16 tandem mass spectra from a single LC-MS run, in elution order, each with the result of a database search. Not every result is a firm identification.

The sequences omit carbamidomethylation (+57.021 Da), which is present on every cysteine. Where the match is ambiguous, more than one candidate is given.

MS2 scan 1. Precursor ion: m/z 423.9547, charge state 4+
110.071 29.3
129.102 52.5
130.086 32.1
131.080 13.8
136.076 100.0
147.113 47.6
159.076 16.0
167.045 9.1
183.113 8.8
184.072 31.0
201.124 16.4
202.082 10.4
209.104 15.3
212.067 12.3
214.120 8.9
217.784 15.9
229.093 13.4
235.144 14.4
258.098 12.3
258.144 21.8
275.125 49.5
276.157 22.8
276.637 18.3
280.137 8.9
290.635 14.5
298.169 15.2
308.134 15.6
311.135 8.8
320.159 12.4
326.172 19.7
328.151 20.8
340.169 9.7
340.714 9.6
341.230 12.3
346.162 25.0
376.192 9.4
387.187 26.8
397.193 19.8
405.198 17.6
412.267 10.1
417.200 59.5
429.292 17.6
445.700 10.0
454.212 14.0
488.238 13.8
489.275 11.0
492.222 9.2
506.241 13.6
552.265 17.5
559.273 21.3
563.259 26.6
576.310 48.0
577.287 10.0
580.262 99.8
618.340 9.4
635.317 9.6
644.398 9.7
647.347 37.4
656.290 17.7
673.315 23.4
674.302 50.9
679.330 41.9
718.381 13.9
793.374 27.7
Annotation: -
Call: none found
Observed mass: 1691.790 Da

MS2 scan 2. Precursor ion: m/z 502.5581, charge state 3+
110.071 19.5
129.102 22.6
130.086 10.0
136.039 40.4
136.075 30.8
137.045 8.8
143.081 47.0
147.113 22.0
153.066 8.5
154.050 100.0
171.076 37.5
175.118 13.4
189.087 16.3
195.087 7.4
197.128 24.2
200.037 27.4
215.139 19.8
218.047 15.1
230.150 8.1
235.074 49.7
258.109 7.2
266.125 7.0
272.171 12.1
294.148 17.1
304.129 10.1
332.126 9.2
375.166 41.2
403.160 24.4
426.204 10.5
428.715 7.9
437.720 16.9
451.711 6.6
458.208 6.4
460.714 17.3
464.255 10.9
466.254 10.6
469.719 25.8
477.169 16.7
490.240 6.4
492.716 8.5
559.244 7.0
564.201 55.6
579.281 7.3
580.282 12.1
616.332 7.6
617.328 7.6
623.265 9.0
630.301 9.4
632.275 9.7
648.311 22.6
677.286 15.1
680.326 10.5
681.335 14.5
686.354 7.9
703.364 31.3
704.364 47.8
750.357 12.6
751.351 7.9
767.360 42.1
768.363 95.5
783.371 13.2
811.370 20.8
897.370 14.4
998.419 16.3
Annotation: {"y1 +R": 175.118, "y4 +S[Dehydrated]CC": 564.201, "y5 +L": 677.286, "y7 +GY": 897.370, "y8 +T": 998.419, "y11++ +AGH": 632.275, "y3-H2O": 477.169, "y11-H2O++": 623.265, "b5-H2O": 490.240, "b7-H2O": 648.311, "b8-H2O": 811.370, "a2": 215.139, "internal AGH": 266.125, "immonium H": 110.071, "immonium Y": 136.075}
Call: ELAGHTGYLS[Dehydrated]CCR, probability 0.90
Formula: C62H96N20O20S2
Observed mass: 1504.652 Da

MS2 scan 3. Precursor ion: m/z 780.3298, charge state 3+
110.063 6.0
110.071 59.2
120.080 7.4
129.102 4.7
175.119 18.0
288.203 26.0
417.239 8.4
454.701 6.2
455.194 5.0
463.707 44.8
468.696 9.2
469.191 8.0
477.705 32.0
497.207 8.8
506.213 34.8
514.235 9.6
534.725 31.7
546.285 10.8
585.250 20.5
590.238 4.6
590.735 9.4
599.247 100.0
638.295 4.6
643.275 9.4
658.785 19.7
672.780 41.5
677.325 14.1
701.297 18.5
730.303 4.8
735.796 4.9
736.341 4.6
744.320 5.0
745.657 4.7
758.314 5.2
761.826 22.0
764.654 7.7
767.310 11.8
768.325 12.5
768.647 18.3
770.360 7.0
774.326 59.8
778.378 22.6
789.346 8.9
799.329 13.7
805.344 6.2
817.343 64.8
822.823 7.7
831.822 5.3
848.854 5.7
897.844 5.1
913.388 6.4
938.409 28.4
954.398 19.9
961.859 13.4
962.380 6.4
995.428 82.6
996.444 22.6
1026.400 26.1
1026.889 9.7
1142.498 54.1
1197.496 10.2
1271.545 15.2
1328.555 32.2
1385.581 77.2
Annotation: {"y1 +R": 175.119, "y2 +L": 288.203, "y3 +E": 417.239, "y4 +E": 546.285, "y5 +M": 677.325, "y6 +T": 778.378, "y7 +C": 938.409, "y8 +G": 995.428, "y9 +F": 1142.498, "y10 +E": 1271.545, "y11 +G": 1328.555, "y12 +G": 1385.581, "y13++ +H": 761.826, "y14++ +S": 805.344, "y15++ +S": 848.854, "y16++ +E": 913.388, "b4": 514.235, "b5 +E": 643.275, "b6 +S": 730.303, "b7 +S": 817.343, "b8 +H": 954.398, "b8++": 477.705, "b9++ +G": 506.213, "b10++ +G": 534.725, "b11 +E": 1197.496, "b11++": 599.247, "b12++ +F": 672.780, "b13++ +G": 701.297, "b15++ +CT": 831.822, "b17++ +ME": 961.859, "b18++ +E": 1026.400, "y17-NH3++": 962.380, "b4-NH3": 497.207, "b7-H2O": 799.329, "b8-H2O++": 468.696, "b8-NH3++": 469.191, "b11-H2O++": 590.238, "b11-NH3++": 590.735, "b15-H2O++": 822.823, "a7": 789.346, "prec-H2O+++": 774.326, "immonium H": 110.071, "immonium F": 120.080}
Call: NQRN[Deamidated]ESSHGGEFGCTMEELR, probability 0.80 / NQ[Deamidated]RNESSHGGEFGCTMEELR, probability 0.10 / N[Deamidated]QRNESSHGGEFGCTMEELR, probability 0.10
The fragments leave the site open.
Observed mass: 2337.968 Da

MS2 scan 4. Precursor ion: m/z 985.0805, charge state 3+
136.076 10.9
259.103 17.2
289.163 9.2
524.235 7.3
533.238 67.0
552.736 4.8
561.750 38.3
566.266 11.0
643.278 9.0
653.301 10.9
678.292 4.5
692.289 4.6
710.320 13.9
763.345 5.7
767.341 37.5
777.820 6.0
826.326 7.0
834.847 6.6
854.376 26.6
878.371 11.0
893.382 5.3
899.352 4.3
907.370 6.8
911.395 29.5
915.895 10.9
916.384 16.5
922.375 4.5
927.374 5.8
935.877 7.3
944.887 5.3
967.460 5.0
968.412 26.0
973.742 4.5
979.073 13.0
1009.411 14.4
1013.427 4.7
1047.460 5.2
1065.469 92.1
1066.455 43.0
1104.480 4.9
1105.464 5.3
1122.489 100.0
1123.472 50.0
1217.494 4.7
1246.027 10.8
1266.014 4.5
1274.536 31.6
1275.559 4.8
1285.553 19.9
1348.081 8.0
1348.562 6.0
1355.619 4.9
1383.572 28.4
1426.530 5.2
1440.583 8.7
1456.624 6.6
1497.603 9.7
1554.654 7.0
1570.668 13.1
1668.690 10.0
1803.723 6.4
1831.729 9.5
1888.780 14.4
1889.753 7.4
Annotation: {"y3 +GGR": 289.163, "y6 +GGY": 566.266, "y7 +S": 653.301, "y8 +G": 710.320, "y9 +G": 767.341, "y10 +S": 854.376, "y11 +G": 911.395, "y12 +G": 968.412, "y13 +P": 1065.469, "y13++": 533.238, "y14 +G": 1122.489, "y14++": 561.750, "y15 +Y": 1285.553, "y15++": 643.278, "y17 +GN": 1456.624, "y19 +GG": 1570.668, "y21++ +PY": 915.895, "y27++": 1217.494, "y28++ +G": 1246.027, "y29++ +G": 1274.536, "y30++ +F": 1348.081, "b3 +SGN": 259.103, "b8": 763.345, "b9 +N[Deamidated]": 878.371, "b10 +M": 1009.411, "b11 +G": 1066.455, "b12 +G": 1123.472, "b14 +PY": 1383.572, "b14++": 692.289, "b15 +G": 1440.583, "b16 +G": 1497.603, "b17 +G": 1554.654, "b17++": 777.820, "b18 +N": 1668.690, "b18++": 834.847, "b19 +Y": 1831.729, "b19++": 916.384, "b20 +G": 1888.780, "b20++": 944.887, "y11-H2O": 893.382, "y13-H2O": 1047.460, "y13-H2O++": 524.235, "y14-H2O": 1104.480, "y14-H2O++": 552.736, "y29-NH3++": 1266.014, "b12-H2O": 1105.464, "b18-NH3++": 826.326, "b19-H2O++": 907.370, "b20-H2O++": 935.877, "b22-NH3++": 1013.427, "prec-H2O+++": 979.073, "immonium Y": 136.076}
Call: SGNFGGSRN[Deamidated]MGGPYGGGNYGPGGSGGSGGYGGR, probability 0.98
Formula: C121H173N41O45S
Observed mass: 2952.220 Da

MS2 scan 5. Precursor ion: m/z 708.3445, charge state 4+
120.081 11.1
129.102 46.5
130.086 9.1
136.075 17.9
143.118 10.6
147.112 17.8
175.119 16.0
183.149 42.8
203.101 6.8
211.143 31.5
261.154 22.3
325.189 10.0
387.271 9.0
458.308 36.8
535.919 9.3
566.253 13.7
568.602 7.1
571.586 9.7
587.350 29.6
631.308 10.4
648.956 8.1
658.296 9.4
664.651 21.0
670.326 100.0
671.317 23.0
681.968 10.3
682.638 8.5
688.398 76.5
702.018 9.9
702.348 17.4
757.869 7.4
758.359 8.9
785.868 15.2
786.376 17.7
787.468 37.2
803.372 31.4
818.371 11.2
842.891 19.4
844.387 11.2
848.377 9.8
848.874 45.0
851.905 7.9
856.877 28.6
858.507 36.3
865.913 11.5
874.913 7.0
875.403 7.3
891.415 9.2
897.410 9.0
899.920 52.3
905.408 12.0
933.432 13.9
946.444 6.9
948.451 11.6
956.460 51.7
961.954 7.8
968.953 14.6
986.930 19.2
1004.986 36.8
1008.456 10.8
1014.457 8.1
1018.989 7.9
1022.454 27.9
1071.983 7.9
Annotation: {"y1 +R": 175.119, "y3 +IV": 387.271, "y4 +A": 458.308, "y5 +E": 587.350, "y6 +T": 688.398, "y7 +V": 787.468, "y8 +A": 858.507, "b14++": 848.874, "b14+++": 566.253, "b15++ +P[Oxidation]": 905.408, "b16++ +Y": 986.930, "b16+++": 658.296, "b17++ +A": 1022.454, "b17+++": 681.968, "b18++ +V": 1071.983, "b12-H2O++": 702.348, "immonium F": 120.081, "immonium Y": 136.075}
Call: KGYFEDRRPSANCDP[Oxidation]YAVTEAIVR, probability 0.15 / KGYFEDRRP[Oxidation]SANCDPYAVTEAIVR, probability 0.15
The fragments leave the site open.
Observed mass: 2829.349 Da

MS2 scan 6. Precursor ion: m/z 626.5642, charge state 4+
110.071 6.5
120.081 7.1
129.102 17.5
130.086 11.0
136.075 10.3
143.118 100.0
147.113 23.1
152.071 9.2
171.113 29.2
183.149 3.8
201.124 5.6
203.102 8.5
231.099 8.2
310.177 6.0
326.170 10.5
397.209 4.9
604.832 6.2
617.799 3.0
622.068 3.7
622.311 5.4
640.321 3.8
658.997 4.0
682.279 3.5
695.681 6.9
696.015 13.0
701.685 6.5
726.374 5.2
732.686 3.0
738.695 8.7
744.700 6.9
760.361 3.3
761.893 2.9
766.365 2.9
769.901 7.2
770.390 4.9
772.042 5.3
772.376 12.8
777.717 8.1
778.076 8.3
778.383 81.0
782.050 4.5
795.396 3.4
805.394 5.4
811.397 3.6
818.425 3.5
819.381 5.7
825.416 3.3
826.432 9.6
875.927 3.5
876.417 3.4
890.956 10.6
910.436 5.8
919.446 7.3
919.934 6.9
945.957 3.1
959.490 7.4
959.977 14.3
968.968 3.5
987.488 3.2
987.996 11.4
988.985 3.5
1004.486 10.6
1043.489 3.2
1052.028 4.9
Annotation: -
Call: unassigned
Observed mass: 2502.228 Da

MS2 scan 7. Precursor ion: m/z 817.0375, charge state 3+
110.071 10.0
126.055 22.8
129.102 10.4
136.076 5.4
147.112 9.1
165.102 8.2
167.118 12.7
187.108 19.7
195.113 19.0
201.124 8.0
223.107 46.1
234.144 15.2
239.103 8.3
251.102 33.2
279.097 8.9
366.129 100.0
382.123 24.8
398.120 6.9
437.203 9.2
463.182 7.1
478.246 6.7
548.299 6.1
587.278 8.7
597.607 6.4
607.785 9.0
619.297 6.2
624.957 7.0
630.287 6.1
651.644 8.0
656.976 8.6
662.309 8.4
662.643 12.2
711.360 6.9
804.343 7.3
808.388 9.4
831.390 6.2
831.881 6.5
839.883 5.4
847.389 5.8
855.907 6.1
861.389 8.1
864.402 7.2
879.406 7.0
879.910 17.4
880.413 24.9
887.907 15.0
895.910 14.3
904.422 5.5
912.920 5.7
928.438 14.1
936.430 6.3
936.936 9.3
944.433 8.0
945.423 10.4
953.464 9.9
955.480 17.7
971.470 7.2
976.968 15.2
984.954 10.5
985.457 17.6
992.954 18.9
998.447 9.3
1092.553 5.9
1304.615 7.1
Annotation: {"y1 +K": 147.112, "y2 +S": 234.144, "y5 +SNI": 548.299, "y6 +Y": 711.360, "y8 +PF": 955.480, "y8++": 478.246, "y9 +H": 1092.553, "y11 +PD": 1304.615, "y14++ +P[Oxidation]M[Oxidation]E": 847.389, "y15++ +P": 895.910, "y16++ +P": 944.433, "y17++ +P": 992.954, "b2 +SY": 251.102, "b3 +D": 366.129, "y1-H2O": 129.102, "b9-H2O": 998.447, "a2": 223.107, "internal PP-CO": 167.118, "internal PP": 195.113, "internal IS": 201.124, "internal YD": 279.097, "immonium H": 110.071, "immonium Y": 136.076}
Call: SYDVPPPP[Oxidation]M[Oxidation]EPDHPFYSNISK, probability 0.20 / SYDVPP[Oxidation]PPM[Oxidation]EPDHPFYSNISK, probability 0.10 / SYDVP[Oxidation]PPPM[Oxidation]EPDHPFYSNISK, probability 0.10 / SYDVPP[Oxidation]P[Oxidation]PMEPDHPFYSNISK, probability 0.05
The fragments leave the site open.
Observed mass: 2448.091 Da

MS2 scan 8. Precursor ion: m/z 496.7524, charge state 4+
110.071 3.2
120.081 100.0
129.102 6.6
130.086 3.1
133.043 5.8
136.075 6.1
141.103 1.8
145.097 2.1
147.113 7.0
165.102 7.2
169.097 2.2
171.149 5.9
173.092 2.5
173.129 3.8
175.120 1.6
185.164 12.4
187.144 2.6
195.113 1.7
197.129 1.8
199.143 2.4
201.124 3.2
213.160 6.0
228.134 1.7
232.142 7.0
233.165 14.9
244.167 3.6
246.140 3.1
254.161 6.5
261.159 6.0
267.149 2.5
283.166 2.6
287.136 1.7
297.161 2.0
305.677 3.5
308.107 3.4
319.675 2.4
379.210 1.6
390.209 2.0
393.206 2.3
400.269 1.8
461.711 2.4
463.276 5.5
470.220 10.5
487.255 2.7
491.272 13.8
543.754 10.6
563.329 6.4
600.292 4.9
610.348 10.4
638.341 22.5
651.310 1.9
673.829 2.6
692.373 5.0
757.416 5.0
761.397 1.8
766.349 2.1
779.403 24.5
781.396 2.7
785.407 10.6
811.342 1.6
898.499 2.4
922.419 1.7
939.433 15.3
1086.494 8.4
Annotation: {"y1 +K": 147.113, "y2 +P": 244.167, "y3 +R": 400.269, "y4 +Y": 563.329, "y5 +E": 692.373, "y6 +S": 779.403, "y6++": 390.209, "y7 +C": 939.433, "y7++": 470.220, "y8 +F": 1086.494, "y8++": 543.754, "y9++ +L": 600.292, "y10++ +F": 673.829, "b2 +RP": 254.161, "b5 +PS[Dehydrated]A": 491.272, "b5++": 246.140, "b6 +F": 638.341, "b6++": 319.675, "b7 +F": 785.407, "b7++": 393.206, "b8 +L": 898.499, "y1-H2O": 129.102, "y1-NH3": 130.086, "y6-H2O": 761.397, "y7-NH3": 922.419, "y7-NH3++": 461.711, "a5": 463.276, "a6": 610.348, "a7": 757.416, "internal PP": 195.113, "internal FL-CO": 233.165, "internal FL": 261.159, "internal FC": 308.107, "immonium F": 120.081, "immonium C(cam)": 133.043, "immonium Y": 136.075}
Call: RPPS[Dehydrated]AFFLFCSEYRPK, probability 0.85
Formula: C94H134N24O22S
Observed mass: 1982.980 Da

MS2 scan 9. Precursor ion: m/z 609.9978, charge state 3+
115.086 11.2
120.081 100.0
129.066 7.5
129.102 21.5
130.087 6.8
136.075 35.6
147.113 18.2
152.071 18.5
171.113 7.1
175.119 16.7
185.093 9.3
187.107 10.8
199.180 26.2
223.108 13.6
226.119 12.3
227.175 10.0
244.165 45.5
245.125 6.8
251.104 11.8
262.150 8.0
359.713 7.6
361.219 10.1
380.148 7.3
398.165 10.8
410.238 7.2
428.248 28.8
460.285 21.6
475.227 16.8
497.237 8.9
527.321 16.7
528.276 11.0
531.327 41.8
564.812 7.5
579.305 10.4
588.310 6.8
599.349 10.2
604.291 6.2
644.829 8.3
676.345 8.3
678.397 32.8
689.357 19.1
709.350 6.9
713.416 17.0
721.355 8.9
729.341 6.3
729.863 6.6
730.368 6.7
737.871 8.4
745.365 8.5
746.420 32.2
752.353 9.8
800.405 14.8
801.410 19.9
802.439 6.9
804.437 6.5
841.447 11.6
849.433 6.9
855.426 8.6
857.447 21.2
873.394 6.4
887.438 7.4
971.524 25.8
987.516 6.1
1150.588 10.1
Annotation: {"y1 +R": 175.119, "y2 +S": 262.150, "y3 +V": 361.219, "y4 +V": 460.285, "y5 +A": 531.327, "y6 +F": 678.397, "y7 +Y": 841.447, "y13++": 801.410, "b2 +II": 227.175, "b5 +TRD": 599.349, "b6 +F": 746.420, "b8 +P[Oxidation]Q": 987.516, "b9 +Y": 1150.588, "y2-NH3": 245.125, "y14-NH3++": 849.433, "b11-NH3++": 676.345, "a2": 199.180, "internal AV": 171.113, "internal VS": 187.107, "immonium F": 120.081, "immonium Y": 136.075}
Call: IITRDFP[Oxidation]QYFAVVSR, probability 0.60
Observed mass: 1826.972 Da

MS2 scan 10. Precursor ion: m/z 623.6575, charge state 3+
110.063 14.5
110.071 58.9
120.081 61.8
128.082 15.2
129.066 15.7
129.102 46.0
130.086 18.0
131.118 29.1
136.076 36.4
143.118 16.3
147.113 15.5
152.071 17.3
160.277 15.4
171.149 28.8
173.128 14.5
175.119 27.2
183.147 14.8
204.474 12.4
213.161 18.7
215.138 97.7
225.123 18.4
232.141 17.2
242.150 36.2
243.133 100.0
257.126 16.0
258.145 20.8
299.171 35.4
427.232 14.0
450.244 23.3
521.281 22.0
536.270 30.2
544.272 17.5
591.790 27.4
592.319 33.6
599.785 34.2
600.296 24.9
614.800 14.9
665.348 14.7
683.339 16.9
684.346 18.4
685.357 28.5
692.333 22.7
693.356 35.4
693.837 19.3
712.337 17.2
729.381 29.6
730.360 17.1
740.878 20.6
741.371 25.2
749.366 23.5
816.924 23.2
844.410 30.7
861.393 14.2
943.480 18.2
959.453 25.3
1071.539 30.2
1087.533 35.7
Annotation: -
Call: unidentified
Observed mass: 1867.951 Da

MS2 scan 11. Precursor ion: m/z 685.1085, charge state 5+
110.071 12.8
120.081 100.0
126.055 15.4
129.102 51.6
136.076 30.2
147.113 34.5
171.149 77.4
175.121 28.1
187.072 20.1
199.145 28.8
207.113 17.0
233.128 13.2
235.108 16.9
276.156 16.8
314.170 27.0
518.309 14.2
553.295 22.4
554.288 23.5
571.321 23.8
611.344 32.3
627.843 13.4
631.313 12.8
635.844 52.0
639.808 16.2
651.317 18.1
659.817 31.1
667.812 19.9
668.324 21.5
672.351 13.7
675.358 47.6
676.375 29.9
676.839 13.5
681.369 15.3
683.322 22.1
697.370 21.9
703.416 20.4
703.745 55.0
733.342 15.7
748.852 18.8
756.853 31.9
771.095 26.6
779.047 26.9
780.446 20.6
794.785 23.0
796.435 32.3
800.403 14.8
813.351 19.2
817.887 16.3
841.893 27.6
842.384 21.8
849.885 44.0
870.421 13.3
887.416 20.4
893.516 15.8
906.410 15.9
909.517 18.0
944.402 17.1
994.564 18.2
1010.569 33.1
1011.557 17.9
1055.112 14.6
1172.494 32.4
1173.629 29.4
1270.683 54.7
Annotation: {"y1 +K": 147.113, "y2 +E": 276.156, "y11++": 639.808, "y12++ +S": 683.322, "y13++ +F": 756.853, "y15++ +GE": 849.885, "b5": 611.344, "b11++": 667.812, "b12++ +M": 733.342, "b20++": 1172.494, "y1-H2O": 129.102, "y12-CH4SO++": 651.317, "y15-CH4SO++": 817.887, "internal ALE": 314.170, "immonium H": 110.071, "immonium F": 120.081, "immonium Y": 136.076}
Call: RAFVHW[Dioxidation]YVGEGMEEGEFSEAREDM[Oxidation]AALEK, probability 0.30
Observed mass: 3420.506 Da

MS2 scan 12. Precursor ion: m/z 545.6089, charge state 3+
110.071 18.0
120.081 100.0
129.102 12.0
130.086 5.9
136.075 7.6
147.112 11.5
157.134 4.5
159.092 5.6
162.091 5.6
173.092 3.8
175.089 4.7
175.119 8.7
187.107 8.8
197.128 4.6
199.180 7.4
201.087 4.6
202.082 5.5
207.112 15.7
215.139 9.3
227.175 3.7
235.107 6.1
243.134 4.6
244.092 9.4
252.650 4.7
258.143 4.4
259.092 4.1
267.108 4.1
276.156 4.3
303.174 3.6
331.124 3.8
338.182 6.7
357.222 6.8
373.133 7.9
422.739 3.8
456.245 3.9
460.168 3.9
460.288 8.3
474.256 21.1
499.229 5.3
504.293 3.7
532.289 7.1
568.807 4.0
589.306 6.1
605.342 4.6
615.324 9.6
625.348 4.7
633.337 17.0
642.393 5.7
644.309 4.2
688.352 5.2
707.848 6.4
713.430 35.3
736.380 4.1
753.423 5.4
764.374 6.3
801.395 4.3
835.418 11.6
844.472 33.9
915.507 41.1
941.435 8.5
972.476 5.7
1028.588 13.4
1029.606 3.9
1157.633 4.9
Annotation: {"y1 +R": 175.119, "y4 +TAL": 460.288, "y6 +T[Dehydrated]V": 642.393, "y7 +A": 713.430, "y7++": 357.222, "y8 +M": 844.472, "y8++": 422.739, "y9 +A": 915.507, "y10 +I": 1028.588, "y11 +E": 1157.633, "b2 +FS": 235.107, "a2": 207.112, "internal TA": 173.092, "internal SN": 202.082, "internal EI-CO": 215.139, "internal EI": 243.134, "internal NE": 244.092, "internal EE": 259.092, "internal SNE": 331.124, "internal NEE": 373.133, "internal SNEE": 460.168, "immonium F": 120.081}
Call: FSNEEIAMAT[Dehydrated]VTALR, probability 0.85
Formula: C71H115N19O23S
Observed mass: 1633.805 Da

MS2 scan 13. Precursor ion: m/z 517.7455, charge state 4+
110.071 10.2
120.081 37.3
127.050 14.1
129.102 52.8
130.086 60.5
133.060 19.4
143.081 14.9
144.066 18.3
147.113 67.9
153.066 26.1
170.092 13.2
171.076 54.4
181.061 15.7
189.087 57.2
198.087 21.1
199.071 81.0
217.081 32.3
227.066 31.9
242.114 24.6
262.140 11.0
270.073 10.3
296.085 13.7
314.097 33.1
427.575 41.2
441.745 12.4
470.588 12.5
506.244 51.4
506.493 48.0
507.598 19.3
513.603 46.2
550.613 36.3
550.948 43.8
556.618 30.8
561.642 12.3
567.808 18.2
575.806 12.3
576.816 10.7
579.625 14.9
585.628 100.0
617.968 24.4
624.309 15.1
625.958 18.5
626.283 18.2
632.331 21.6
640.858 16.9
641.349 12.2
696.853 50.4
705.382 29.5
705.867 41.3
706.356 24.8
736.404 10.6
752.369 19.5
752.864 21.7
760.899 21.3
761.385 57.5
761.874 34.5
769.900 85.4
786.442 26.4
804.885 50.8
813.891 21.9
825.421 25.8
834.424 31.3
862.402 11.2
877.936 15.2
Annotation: -
Call: not identified
Observed mass: 2066.953 Da

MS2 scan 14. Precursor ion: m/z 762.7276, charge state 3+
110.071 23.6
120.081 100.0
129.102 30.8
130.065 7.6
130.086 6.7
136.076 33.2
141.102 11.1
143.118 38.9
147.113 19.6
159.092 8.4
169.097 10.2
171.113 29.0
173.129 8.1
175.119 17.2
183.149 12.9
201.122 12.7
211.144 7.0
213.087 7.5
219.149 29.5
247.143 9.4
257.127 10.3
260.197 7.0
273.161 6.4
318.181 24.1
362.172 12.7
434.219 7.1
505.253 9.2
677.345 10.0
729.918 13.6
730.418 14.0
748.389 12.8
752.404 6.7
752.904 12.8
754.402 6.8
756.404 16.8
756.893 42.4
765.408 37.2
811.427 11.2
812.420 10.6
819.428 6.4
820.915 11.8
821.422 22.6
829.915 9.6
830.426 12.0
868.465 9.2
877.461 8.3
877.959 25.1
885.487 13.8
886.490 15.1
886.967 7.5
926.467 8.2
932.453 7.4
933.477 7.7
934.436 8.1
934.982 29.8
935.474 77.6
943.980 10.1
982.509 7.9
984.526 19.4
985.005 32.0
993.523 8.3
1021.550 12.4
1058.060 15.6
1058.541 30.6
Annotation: -
Call: not identified
Observed mass: 2285.161 Da

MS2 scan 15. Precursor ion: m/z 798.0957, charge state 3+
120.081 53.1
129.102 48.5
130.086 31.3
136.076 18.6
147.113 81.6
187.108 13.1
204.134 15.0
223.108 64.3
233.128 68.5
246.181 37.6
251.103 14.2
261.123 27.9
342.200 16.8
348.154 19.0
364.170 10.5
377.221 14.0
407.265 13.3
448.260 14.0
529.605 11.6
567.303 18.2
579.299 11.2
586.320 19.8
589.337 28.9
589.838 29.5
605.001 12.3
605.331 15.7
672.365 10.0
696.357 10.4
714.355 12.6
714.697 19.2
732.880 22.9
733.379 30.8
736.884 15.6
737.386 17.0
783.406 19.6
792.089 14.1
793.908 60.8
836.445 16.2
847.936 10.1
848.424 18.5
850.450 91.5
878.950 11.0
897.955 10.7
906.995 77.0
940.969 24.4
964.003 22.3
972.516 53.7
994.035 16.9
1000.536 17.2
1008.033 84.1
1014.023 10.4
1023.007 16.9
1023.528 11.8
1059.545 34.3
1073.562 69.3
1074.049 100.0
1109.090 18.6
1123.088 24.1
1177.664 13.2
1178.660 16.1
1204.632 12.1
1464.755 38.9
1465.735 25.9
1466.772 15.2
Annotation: {"y1 +K": 147.113, "y2 +V": 246.181, "y3 +M": 377.221, "y4 +A": 448.260, "y5 +M": 579.299, "b5++": 342.200, "b9++": 586.320, "b11++ +AT": 672.365, "b12++ +E": 736.884, "b13++ +N": 793.908, "b14++ +I": 850.450, "b15++ +I": 906.995, "b16++ +M": 972.516, "b17++ +A": 1008.033, "b18++ +M": 1073.562, "b19++ +V": 1123.088, "y1-H2O": 129.102, "y1-NH3": 130.086, "y19-H2O++": 1109.090, "b16-NH3++": 964.003, "prec-NH3+++": 792.089, "immonium F": 120.081, "b12++ isotope": 737.386}
Call: RIRQELPFMATENIIMAMVK as its M+1 isotope, probability 0.99
Formula: C105H179N29O28S3
Observed mass: 2391.265 Da (M+1 peak)

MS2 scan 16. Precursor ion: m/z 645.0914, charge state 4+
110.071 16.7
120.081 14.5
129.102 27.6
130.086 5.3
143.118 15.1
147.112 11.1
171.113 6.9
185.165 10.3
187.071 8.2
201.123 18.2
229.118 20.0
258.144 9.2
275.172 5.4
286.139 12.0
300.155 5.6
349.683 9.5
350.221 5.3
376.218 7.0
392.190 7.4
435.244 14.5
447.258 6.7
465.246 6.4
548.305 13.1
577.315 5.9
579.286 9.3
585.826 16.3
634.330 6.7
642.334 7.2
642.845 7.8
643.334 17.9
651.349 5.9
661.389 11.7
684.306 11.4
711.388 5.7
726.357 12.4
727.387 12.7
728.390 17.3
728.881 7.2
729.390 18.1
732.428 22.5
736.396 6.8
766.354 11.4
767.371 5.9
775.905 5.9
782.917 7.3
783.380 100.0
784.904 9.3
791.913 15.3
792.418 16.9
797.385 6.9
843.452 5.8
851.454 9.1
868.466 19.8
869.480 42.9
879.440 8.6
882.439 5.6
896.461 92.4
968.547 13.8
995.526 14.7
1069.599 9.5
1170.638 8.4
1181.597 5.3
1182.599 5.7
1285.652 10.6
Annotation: -
Call: no peptide assigned
Observed mass: 2576.336 Da

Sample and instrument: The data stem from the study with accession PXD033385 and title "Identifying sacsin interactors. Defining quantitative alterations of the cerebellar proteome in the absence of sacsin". The study's record names Homo sapiens and Mus musculus. Conditions of this sample: strain: C57BL/6; material: cerebellum; genotype: wild type; extract: whole tissue lysate (8 M urea); method: Orbitrap Exploris 480. Protease: trypsin. Peptide fragmentation: HCD.